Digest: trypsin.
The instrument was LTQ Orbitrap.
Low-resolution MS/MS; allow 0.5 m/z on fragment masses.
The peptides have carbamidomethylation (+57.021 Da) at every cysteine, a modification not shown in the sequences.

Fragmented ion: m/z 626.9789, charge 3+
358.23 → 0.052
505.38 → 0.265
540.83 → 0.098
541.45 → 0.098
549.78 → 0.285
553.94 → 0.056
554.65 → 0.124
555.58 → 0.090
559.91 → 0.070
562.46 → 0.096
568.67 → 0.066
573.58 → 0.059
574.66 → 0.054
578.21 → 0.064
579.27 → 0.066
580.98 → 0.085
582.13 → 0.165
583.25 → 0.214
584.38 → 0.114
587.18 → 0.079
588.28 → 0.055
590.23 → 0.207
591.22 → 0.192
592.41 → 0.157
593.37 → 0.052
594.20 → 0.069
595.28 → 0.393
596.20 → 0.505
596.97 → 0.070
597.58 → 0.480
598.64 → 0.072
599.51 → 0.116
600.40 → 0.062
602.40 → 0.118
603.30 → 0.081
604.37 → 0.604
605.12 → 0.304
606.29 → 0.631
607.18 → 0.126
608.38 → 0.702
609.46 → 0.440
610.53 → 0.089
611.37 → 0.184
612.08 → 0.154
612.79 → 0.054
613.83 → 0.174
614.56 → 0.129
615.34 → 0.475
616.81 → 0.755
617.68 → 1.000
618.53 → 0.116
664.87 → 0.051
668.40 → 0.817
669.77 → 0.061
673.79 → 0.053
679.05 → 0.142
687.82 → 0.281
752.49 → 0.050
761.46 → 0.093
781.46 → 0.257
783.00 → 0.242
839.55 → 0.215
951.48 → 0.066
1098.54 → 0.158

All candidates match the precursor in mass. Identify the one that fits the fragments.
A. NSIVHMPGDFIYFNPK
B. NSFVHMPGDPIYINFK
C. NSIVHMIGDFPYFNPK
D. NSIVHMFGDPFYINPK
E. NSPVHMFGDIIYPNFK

NSIVHMPGDFIYFNPK (A). Count the b and y ions that match: 14 for A, 6 for B, 10 for C, 9 for D and 9 for E.

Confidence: 99%
What each peak is: 358.23 = y_3; 505.38 = y_4; 540.83 = b_10-H2O++; 549.78 = b_10++; 597.58 = b_11-H2O++; 599.51 = y_10++; 606.29 = b_11++; 664.87 = y_11++; 668.40 = y_5; 679.05 = b_12-H2O++; 687.82 = b_12++; 752.49 = b_13-H2O++; 761.46 = b_13++ or b_7-H2O; 781.46 = y_6; 783.00 = y_13++; 839.55 = y_14++; 951.48 = b_9; 1098.54 = b_10